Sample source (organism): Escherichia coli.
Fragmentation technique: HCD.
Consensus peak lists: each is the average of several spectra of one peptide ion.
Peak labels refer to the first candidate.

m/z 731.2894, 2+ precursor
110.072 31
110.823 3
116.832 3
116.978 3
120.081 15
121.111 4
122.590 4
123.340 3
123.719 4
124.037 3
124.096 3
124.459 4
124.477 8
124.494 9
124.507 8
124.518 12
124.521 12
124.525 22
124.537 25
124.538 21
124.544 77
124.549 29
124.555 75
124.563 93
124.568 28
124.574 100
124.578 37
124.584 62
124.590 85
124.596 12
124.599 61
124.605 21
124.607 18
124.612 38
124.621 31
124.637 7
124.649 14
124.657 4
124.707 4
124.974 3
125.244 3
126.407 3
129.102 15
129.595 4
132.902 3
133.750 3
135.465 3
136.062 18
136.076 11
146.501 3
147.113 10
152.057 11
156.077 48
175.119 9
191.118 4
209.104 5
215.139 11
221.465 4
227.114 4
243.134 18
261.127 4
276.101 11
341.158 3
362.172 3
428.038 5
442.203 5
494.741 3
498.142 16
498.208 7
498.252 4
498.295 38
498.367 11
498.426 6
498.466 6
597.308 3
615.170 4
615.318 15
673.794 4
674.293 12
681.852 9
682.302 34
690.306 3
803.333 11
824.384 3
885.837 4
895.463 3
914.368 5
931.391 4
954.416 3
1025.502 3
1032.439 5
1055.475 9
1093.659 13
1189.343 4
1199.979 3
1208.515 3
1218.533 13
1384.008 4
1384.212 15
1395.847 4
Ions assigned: Imm-H = 110.072; Imm-F = 120.081; y1 = 156.077; y2-H2O = 209.104; y2 = 227.114; y3 = 341.158; y4 = 442.203; y6 = 674.293; precursor-H3PO4 2+ = 682.302; b6-H3PO4 = 690.306; y7 = 803.333; y8-NH3 = 914.368; y8 = 931.391; y9 = 1032.439; b11-H3PO4 = 1208.515
Proposed peptide: T(ph)FTTQETMTNAH (confidence 0.80) / TFT(ph)TQETMTNAH (confidence 0.05)
Protein: Glucose-6-phosphate isomerase (pgi, P0A6T1); Protein positions: 209-220; Taxon: Escherichia coli